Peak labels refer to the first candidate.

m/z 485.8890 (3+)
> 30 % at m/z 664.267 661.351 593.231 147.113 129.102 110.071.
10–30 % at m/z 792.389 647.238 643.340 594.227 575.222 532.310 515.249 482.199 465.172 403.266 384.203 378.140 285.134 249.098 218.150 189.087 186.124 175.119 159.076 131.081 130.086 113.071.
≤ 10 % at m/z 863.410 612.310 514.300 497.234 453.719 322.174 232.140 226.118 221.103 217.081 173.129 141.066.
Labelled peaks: 147.113 y1+ +K, 218.150 y2+ +A, 403.266 y4+ +GK, 532.310 y5+ +E, 661.351 y6+ +E, 792.389 y7+ +M, 249.098 b2+ +(pyro)-QH, 378.140 b3+ +E, 465.172 b4+ +S, 593.231 b5+ +Q, 664.267 b6+ +A, 129.102 y1-H2O+, 130.086 y1-NH3+, 514.300 y5-H2O+, 643.340 y6-H2O+, 322.174 y6-H2O++, 575.222 b5-H2O+, 647.238 b6-NH3+, 221.103 a2+, 186.124 internal GK, 189.087 internal ES-CO, 217.081 internal ES, 482.199 internal HESQ, 110.071 imm H
Sequences that fit:
- (pyro)-QHESQAMEEGKAK | 0.99
Modified residues: cyclisation to pyroglutamate on the N-terminus
Calculated monoisotopic mass: 1454.6460 Da
Error: -0.6 ppm
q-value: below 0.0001
Protein: Peptidyl-prolyl cis-trans isomerase FKBP5 (Fkbp5, Q64378)
Location: 441-453
Taxon: Mus musculus
Neutral mass: 1454.645 Da
Residues whose order the peaks leave open: Q1-H2, G10-K11

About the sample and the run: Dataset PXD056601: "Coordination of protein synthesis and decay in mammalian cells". The sample is from Mus musculus. Enzymatic digestion was performed using trypsin. Fragmentation by HCD; spectra measured on Orbitrap Exploris 480.